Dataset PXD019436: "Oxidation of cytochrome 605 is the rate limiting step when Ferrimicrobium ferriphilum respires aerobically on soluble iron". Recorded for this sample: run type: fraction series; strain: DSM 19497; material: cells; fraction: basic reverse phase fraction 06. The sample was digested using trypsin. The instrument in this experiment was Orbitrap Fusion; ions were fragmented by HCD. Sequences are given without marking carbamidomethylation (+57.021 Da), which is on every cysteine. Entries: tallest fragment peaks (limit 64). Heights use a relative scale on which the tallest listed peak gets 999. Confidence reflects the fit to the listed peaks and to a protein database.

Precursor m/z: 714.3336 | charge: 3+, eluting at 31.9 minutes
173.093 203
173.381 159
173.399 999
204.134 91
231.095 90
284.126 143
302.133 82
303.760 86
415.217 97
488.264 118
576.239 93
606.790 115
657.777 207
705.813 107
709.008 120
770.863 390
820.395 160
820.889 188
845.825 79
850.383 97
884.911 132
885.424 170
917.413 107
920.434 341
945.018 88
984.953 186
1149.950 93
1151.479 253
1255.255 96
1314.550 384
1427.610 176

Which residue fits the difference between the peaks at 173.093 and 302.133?
Taking the difference yields 129.040, in agreement with glutamate (E), residue mass 129.043.

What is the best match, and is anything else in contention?
ATEAEVILYSM[+15.9949]DNEAHFGK
Conf.: 99%

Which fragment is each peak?
* 173.093 = b2
* 204.134 = y2
* 284.126 = b3-H2O
* 302.133 = b3
* 488.264 = y4
* 576.239 = y10++
* 657.777 = y11++
* 705.813 = y12-NH3++
* 770.863 = y13++
* 820.395 = y14++
* 884.911 = y15++
* 917.413 = y8
* 920.434 = y16++
* 984.953 = y17++
* 1151.479 = y10
* 1314.550 = y11
* 1427.610 = y12